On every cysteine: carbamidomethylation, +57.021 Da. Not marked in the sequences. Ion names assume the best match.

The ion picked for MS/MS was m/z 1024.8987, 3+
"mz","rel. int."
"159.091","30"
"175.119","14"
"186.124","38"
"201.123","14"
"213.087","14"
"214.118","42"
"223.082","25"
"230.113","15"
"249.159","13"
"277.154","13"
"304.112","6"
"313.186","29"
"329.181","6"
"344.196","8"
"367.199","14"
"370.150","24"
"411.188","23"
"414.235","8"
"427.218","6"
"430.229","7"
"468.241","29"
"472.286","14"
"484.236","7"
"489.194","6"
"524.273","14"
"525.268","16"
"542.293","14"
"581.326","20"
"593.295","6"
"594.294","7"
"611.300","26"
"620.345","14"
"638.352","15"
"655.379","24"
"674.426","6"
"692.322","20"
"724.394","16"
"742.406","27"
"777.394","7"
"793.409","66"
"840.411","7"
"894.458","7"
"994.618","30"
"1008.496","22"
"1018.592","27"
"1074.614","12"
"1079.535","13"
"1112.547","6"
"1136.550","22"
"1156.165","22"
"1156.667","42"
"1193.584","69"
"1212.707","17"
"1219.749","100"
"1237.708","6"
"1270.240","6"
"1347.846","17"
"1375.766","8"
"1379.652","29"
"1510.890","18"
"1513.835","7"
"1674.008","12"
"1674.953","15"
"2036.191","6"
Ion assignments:
175.119  y1 +R
1219.749  y11
1347.846  y12 +K
674.426  y12²⁺
1156.165  y19²⁺
1212.707  y20²⁺ +I
1156.667  y19²⁺ M+1
Best hit: MTTDSLIYIFTLYYKPKPLANTPLIR
Certainty: 0.90
Could also be: none in contention
Modified residues: none
Formula: C146H230N32O38S
Theoretical neutral mass: 3071.6770 Da
Matched intensity: 18%
Backbone bonds with an ion: 5 of 25
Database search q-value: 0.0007
From protein: Zona pellucida sperm-binding protein 3 (LOC100380781, A0A1S3KPB9)
Position in protein: 162-187
Observed mass: 3071.674 Da
Residues whose order the peaks leave open: M1-L6, Y8-Y14, P16-I25

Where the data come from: Sample species: Salmo salar. Sample conditions: material: blood plasma. Peptides were generated by digestion with trypsin. Instrument: Q Exactive.